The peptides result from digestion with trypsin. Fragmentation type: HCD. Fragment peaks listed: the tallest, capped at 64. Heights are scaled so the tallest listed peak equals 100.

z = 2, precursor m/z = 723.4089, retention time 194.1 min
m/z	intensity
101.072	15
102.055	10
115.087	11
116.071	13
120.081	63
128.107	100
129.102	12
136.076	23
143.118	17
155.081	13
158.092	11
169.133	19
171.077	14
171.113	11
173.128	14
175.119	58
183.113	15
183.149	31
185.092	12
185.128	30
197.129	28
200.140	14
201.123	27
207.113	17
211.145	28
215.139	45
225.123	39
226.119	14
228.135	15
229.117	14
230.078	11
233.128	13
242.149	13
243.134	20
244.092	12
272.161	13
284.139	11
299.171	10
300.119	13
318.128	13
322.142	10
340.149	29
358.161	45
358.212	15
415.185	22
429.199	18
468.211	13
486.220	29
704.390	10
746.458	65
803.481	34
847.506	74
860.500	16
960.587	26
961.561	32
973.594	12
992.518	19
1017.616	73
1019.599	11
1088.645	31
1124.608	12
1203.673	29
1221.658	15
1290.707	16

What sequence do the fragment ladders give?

Precursor neutral mass is 1444.803 Da (m/z 723.4089, charge state 2+).

y-ion ladder, read starting at the C-terminus, from H2O plus a proton (19.018):
y1 175.119: +156.101 = R
y? 746.458: +571.339 = a gap, not read here
y? 847.506: +101.048 = T
y? 960.587: +113.081 = L/I
y? 1017.616: +57.029 = G
y? 1088.645: +71.029 = A
y? 1203.673: +115.028 = D
y? 1290.707: +87.034 = S
From the last y ion to the intact peptide (MH+): 155.10 = L/I with the terminal +42.01

The b ions, taken from the N-terminus, build up from a proton (1.007):
b2 243.134: +242.127 = perhaps E + L/I, or K + N (order unknown)
b3 358.161: +115.027 = D
b4 429.199: +71.038 = A
b5 486.220: +57.021 = G

What the steps support is [Acetyl]-LSDAGLT[571.339]R; they leave the rest open. L stands for leucine or isoleucine, which have the same mass.

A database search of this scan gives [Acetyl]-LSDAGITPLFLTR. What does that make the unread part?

PLFLT accounts for the 571.339 gap (calc. 571.337).
Whole peptide: calculated 1444.793 Da, measured 1444.803.

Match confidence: near certain, 99%
Annotated peaks:
175.12	y1
746.46	y6
847.51	y7
960.59	y8
1017.62	y9
1088.65	y10
1203.67	y11
1290.71	y12
243.13	b2
358.16	b3
429.20	b4
486.22	b5
158.09	y1-NH3
225.12	b2-H2O
340.15	b3-H2O
468.21	b5-H2O
128.11	a1
215.14	a2
143.12	internal GI-CO
171.11	internal GI
183.15	internal PL-CO
211.15	internal PL
242.15	internal AGI
244.09	internal DAG
272.16	internal GIT
358.21	internal PLF
120.08	F immonium